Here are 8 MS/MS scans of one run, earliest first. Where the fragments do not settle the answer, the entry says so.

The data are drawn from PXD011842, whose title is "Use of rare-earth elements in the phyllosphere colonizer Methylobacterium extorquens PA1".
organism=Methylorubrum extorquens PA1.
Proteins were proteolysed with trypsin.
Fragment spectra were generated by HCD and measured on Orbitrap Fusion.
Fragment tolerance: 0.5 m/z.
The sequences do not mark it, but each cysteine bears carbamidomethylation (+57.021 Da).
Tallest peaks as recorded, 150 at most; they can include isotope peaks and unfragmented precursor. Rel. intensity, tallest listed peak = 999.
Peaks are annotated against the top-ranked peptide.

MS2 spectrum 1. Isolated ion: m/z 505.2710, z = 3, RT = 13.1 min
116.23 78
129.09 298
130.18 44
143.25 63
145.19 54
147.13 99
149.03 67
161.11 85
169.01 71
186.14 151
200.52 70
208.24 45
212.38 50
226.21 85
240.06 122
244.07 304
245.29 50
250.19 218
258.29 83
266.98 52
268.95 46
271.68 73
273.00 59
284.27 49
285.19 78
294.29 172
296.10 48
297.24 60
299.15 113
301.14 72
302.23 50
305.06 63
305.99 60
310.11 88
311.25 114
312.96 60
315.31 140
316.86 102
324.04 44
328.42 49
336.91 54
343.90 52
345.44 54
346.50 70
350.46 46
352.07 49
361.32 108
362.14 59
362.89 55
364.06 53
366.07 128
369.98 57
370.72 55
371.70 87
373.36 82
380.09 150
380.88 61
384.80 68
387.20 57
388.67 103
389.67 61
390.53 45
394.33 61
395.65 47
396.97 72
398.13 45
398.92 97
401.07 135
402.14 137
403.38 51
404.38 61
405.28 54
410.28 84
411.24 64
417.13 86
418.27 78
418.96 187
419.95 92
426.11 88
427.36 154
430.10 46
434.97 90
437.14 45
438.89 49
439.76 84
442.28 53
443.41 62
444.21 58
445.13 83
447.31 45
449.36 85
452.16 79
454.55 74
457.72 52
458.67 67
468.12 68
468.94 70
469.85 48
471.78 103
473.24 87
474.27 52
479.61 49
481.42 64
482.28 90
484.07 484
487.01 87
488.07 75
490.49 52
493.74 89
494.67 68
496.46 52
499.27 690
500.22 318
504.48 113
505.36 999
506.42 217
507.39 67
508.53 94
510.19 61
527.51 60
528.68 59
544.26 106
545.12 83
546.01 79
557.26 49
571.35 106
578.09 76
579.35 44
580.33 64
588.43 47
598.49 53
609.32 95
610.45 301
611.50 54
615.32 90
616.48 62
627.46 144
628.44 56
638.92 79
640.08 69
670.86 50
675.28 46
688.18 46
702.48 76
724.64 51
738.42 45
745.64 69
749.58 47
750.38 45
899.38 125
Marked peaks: nothing assigned
Plausible peptides: none found

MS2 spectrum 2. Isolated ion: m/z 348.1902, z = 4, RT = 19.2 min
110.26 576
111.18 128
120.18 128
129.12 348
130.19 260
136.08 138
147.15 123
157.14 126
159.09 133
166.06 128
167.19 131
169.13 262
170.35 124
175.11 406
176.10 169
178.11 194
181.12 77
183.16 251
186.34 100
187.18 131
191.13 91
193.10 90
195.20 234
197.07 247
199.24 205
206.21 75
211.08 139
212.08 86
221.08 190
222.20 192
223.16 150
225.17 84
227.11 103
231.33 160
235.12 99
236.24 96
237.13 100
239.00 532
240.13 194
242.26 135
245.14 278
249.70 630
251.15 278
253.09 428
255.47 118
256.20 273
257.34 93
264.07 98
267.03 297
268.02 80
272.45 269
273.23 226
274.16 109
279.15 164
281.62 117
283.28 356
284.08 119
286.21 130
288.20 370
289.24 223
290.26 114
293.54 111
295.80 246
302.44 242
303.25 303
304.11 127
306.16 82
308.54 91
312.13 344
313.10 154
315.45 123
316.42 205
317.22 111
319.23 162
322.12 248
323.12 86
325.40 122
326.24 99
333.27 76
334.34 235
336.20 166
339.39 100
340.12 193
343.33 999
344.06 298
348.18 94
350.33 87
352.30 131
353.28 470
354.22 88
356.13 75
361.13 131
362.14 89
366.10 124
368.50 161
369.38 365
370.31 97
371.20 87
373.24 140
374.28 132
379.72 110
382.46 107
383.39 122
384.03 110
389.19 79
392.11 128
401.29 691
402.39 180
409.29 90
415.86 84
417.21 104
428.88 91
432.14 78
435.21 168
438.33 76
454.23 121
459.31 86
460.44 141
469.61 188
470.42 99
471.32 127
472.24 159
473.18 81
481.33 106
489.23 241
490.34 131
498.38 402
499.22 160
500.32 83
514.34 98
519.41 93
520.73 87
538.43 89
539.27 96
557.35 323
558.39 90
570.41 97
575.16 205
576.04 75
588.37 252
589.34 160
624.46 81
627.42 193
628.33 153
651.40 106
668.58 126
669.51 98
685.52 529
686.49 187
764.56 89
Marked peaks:
147.15,y1 +K
333.27,y2 +W
489.23,y3 +R
588.37,y4 +V
685.52,y5 +P
343.33,y5²⁺
239.00,b2 +TH
340.12,b3 +T
353.28,b6²⁺ +LHD
129.12,y1-H2O
312.13,a3
110.26,Imm-H
159.09,Imm-W
686.49,y5 iso1
Plausible peptides:
#1 THTLHDPVRWK | high, 95%
Calculated monoisotopic mass: 1388.7313 Da

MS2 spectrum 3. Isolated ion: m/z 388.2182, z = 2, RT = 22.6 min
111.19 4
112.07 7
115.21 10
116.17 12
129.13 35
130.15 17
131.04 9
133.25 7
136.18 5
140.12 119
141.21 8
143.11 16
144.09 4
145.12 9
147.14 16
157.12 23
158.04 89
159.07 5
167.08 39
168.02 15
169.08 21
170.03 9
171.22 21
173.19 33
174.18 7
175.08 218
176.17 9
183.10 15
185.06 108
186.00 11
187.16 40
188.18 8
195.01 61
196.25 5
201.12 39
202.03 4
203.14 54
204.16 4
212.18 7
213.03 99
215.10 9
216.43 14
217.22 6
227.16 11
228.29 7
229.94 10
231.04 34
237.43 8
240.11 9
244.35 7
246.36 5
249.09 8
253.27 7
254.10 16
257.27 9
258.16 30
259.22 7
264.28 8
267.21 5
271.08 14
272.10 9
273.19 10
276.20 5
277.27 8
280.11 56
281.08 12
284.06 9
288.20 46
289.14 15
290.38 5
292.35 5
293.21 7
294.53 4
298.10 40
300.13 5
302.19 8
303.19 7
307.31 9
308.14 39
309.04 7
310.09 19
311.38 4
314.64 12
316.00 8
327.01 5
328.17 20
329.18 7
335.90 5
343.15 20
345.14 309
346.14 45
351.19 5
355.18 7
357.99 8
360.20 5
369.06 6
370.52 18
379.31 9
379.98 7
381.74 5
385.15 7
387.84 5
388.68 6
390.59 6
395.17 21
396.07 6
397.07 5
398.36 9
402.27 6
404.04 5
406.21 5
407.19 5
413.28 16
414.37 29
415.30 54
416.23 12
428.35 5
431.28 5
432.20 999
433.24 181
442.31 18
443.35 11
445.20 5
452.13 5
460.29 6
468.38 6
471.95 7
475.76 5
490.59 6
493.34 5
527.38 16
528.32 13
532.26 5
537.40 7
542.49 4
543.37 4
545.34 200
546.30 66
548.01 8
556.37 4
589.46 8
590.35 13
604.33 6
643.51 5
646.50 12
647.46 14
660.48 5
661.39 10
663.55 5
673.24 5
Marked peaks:
175.08,y1 +R
288.20,y2 +I
345.14,y3 +G
432.20,y4 +S
545.34,y5 +I
231.04,b2 +ET
157.12,y1-H2O
158.04,y1-NH3
213.03,b2-H2O
203.14,a2
433.24,y4 iso1
546.30,y5 iso1
Plausible peptides:
#1 ETISGIR | very high, 98%
Calculated monoisotopic mass: 774.4236 Da

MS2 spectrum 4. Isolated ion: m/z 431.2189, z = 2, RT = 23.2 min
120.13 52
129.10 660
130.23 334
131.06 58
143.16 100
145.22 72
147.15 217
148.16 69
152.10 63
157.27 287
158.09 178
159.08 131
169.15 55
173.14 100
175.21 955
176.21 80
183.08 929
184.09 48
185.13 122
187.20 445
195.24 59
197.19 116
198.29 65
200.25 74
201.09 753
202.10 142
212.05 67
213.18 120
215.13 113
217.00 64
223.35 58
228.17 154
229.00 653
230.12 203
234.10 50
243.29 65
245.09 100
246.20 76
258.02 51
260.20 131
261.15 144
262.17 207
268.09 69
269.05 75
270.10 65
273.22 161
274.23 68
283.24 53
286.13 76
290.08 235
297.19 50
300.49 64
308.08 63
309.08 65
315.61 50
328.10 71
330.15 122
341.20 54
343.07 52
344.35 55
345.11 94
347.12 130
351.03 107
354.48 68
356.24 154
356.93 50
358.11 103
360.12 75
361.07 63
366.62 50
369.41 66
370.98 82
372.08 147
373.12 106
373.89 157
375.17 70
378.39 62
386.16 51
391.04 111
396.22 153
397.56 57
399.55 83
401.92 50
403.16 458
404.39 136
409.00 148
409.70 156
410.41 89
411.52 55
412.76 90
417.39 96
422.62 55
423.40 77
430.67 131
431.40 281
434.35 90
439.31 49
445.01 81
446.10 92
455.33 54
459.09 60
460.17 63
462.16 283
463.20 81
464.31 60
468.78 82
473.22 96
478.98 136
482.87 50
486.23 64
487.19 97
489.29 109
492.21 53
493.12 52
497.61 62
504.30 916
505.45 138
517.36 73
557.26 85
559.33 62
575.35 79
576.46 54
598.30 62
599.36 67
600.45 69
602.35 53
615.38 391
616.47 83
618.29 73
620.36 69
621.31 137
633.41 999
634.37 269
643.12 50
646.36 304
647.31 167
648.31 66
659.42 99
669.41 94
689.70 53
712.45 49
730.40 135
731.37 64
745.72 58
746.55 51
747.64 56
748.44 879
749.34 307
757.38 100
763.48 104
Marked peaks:
175.21,y1 +R
290.08,y2 +D
403.16,y3 +I
504.30,y4 +T
633.41,y5 +E
748.44,y6 +D
229.00,b2 +LD
358.11,b3 +E
669.41,b6-H2O
201.09,a2
330.15,a3
505.45,y4 iso1
634.37,y5 iso1
749.34,y6 iso1
Plausible peptides:
#1 LDETIDR | high, 95%
Calculated monoisotopic mass: 860.4240 Da

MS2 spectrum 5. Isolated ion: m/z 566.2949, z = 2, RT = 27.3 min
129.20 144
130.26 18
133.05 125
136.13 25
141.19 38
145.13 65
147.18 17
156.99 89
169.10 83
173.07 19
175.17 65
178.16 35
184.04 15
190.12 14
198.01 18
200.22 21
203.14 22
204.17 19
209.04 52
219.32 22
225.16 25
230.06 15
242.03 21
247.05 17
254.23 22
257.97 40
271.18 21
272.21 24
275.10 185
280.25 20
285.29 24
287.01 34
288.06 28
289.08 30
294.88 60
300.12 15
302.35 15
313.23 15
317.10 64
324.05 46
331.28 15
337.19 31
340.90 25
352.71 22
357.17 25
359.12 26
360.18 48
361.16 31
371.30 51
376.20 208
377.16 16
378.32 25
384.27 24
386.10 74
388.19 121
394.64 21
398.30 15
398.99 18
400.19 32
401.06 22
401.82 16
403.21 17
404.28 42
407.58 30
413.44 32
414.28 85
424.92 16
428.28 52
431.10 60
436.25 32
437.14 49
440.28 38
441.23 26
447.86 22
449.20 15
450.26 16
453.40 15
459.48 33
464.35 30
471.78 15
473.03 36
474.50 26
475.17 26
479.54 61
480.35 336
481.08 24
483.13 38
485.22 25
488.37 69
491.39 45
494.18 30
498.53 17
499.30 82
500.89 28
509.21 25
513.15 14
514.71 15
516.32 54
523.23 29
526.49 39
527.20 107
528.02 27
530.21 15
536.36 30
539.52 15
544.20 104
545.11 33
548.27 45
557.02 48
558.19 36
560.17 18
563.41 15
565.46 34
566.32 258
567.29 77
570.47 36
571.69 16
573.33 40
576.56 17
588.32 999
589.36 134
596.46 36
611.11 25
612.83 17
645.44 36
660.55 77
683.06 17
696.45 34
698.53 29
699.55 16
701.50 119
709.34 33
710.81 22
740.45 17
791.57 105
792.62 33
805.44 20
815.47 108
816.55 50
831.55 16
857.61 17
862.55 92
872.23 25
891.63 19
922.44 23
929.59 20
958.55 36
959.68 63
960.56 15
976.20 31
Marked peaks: nothing assigned
Plausible peptides: no reliable match

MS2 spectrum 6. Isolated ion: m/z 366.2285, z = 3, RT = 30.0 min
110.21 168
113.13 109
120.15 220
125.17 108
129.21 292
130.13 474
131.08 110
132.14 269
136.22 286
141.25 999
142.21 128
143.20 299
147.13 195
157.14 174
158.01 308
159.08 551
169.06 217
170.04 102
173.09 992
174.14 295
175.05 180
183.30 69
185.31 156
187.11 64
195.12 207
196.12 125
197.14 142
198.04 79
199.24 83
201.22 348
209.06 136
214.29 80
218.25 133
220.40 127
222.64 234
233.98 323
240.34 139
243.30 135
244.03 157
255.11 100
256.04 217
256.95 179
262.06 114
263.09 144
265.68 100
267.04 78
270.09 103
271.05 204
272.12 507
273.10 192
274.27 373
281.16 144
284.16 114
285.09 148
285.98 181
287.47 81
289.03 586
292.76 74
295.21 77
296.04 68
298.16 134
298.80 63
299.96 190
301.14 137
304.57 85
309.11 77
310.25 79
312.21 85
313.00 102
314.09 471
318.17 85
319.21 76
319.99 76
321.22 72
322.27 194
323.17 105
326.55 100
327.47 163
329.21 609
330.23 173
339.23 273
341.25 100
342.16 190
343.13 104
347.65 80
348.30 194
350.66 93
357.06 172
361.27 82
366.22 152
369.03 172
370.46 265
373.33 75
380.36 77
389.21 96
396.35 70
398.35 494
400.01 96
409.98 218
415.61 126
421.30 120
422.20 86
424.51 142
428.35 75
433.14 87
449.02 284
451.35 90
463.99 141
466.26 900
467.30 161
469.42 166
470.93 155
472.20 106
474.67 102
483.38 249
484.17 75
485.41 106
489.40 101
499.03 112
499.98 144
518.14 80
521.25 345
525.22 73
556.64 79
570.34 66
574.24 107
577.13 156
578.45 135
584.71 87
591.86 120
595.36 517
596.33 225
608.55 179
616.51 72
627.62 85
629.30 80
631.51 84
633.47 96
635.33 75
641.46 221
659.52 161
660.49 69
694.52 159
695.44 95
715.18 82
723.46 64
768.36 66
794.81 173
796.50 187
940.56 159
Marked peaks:
940.56,y9
470.93,y9²⁺
270.09,b2 +RI
485.41,b5 +SGA
243.30,b5²⁺
299.96,b6²⁺ +L
723.46,y7-NH3
396.35,b4-H2O
329.21,a3
Plausible peptides:
#1 RISGALRPAR | moderate, 80%

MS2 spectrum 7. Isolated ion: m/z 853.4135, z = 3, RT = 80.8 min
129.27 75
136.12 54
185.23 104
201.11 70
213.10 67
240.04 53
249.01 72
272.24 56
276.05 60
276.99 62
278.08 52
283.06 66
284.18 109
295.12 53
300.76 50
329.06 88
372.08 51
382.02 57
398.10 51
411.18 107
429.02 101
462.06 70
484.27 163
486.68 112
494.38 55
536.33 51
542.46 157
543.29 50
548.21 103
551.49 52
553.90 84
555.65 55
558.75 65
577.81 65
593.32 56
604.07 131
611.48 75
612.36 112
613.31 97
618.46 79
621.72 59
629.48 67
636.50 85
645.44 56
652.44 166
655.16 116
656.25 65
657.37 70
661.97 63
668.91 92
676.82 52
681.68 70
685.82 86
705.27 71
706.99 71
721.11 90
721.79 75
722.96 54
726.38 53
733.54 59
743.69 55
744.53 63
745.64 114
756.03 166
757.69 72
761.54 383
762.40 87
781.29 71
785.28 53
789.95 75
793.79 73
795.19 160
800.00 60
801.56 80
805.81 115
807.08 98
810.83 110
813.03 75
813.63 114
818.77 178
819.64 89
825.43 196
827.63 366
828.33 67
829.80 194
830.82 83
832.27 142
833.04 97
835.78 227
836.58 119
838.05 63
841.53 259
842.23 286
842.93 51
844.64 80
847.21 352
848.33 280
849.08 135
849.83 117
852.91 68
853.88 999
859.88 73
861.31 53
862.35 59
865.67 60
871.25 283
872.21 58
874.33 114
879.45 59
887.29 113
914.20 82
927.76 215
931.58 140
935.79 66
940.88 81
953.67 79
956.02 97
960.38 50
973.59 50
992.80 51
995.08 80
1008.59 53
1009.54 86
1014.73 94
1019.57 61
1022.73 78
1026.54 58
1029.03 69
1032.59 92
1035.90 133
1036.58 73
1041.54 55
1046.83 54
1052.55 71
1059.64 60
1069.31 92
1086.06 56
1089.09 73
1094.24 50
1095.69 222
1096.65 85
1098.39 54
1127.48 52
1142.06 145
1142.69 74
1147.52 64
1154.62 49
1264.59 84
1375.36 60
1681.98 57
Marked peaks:
484.27,y4
726.38,y6 +IE
1095.69,y10
871.25,y15²⁺
927.76,y16²⁺ +I
1035.90,y18²⁺ +SE
761.54,y20³⁺ +PD
705.27,b6
781.29,b13²⁺
838.05,b14²⁺ +N
973.59,b17²⁺ +GTI
272.24,y2-H2O
827.63,y7 or y14²⁺
1096.65,y10 iso1
Plausible peptides:
#1 EFPDSEISPWFKPNGTIEPPDR | high, 85%
Calculated monoisotopic mass: 2557.2125 Da

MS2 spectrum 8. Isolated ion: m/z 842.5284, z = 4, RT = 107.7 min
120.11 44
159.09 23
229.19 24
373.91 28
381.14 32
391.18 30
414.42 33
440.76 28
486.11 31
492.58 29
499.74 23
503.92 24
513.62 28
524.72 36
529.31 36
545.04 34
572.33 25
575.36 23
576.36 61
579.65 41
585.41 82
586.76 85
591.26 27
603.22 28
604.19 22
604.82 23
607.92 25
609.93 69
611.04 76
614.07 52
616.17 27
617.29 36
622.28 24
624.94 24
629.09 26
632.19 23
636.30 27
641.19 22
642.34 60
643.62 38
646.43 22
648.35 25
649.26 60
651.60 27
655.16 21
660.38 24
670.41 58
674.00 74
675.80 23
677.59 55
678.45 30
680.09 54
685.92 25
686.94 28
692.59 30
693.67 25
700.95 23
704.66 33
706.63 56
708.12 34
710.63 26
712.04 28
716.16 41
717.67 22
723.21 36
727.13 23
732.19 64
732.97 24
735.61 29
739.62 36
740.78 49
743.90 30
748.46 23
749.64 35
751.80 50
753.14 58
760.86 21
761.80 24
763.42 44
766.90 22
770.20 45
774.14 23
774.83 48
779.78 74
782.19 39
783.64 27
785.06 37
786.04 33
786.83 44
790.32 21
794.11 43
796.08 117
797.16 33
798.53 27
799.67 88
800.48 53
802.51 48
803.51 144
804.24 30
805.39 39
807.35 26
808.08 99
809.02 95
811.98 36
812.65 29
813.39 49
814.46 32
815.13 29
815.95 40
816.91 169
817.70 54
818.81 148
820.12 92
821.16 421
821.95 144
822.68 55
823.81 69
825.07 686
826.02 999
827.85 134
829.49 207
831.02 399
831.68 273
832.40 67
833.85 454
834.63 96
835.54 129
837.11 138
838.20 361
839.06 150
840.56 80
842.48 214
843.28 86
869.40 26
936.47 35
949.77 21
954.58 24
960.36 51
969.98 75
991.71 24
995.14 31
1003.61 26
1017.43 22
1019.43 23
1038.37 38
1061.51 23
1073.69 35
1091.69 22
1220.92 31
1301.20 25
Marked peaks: nothing assigned
Plausible peptides: no confident match